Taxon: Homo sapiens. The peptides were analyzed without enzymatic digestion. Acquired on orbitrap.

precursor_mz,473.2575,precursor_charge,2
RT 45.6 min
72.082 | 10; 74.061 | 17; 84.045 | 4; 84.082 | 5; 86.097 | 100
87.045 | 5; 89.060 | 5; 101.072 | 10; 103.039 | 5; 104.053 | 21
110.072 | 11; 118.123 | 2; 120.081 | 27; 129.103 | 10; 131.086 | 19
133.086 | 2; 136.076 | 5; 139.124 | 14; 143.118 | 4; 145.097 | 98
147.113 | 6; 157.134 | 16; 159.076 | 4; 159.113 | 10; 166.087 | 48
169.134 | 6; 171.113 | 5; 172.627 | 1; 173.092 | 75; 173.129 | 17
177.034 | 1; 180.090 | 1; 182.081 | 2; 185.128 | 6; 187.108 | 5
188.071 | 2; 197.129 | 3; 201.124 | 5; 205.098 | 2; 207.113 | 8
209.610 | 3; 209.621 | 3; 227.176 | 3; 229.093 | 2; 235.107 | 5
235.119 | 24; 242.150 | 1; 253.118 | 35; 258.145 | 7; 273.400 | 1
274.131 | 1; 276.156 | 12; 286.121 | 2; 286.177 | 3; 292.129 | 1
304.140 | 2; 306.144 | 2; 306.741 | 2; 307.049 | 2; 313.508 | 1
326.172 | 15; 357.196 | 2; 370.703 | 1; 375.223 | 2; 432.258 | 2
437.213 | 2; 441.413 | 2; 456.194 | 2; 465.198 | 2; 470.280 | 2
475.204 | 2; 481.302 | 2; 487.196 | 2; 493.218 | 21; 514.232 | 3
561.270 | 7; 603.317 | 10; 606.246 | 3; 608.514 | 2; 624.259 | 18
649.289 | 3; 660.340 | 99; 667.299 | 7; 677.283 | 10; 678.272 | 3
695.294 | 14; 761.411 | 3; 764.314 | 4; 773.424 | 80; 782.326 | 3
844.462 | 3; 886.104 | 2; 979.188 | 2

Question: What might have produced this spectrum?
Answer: TAIGMPVEK (almost certain, 99%)

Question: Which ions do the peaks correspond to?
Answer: Imm-V at 72.082, a1 at 74.061, Imm-E-H2O at 84.045, Imm-K-NH3 at 84.082, Imm-L/I at 86.097, Imm-M at 104.053, y1-H2O at 129.103, int. IG-CO at 143.118, a2 at 145.097, y1 at 147.113, int. AI-CO at 157.134, int. PV-CO at 169.134, int. IG at 171.113, b2 at 173.092, int. AI at 185.128, int. PV at 197.129, int. AIG at 242.150, y2-H2O at 258.145, y2 at 276.156, int. GMP at 286.121, b3 at 286.177, int. PVE at 326.172, y3 at 375.223, y5 at 603.317, y6 at 660.340, y7 at 773.424, y8 at 844.462
Apparently also in the isolation window: HPSGNMASF, charge 2, m/z 474.21; its peaks: y1 at 166.087, b2 at 235.119, y2 at 253.118, b5 at 493.218, b6 at 624.259, b7 at 695.294, b8 at 782.326